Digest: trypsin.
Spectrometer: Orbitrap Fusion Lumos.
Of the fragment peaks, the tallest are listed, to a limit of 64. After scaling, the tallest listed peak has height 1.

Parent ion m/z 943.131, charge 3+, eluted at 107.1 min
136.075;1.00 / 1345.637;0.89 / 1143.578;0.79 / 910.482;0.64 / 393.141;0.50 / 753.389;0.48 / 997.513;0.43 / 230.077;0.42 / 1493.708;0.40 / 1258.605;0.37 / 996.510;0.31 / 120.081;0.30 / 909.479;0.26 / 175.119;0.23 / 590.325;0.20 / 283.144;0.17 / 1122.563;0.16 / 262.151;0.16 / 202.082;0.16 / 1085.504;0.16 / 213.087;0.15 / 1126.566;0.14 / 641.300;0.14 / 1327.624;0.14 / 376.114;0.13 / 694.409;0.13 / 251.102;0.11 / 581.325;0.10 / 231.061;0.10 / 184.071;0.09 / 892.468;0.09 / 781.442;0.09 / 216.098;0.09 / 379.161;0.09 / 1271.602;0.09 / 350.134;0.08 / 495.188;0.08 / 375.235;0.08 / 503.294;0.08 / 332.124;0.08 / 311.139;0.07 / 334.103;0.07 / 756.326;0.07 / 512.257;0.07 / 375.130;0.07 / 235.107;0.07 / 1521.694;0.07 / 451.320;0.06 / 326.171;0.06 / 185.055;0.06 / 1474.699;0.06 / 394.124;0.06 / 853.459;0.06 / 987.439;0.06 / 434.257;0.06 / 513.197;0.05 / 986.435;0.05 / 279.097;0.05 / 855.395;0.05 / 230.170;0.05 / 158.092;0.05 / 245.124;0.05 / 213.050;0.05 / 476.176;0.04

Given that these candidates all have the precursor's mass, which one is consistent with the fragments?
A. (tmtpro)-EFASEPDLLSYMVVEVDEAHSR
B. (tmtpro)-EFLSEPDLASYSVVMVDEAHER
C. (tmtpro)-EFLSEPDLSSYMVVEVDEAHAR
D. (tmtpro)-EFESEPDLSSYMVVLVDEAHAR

Pick B, (tmtpro)-EFLSEPDLASYSVVMVDEAHER. Matched b and y ions stand at 6 for A, 15 for B, 7 for C and 4 for D.

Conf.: high, 99%
What each peak is:
imm Y 136.08
b5 910.48
imm F 120.08
y1 175.12
b7 1122.56
y9 1085.50
y5 641.30
b3 694.41
b2 581.33
b5-H2O 892.47
b4 781.44
y11 1271.60
y6 756.33
y4 512.26
y13 1521.69
internal PDL 326.17
y8 isotope 987.44
b1 434.26
y8 986.44
y7 855.40
y1-NH3 158.09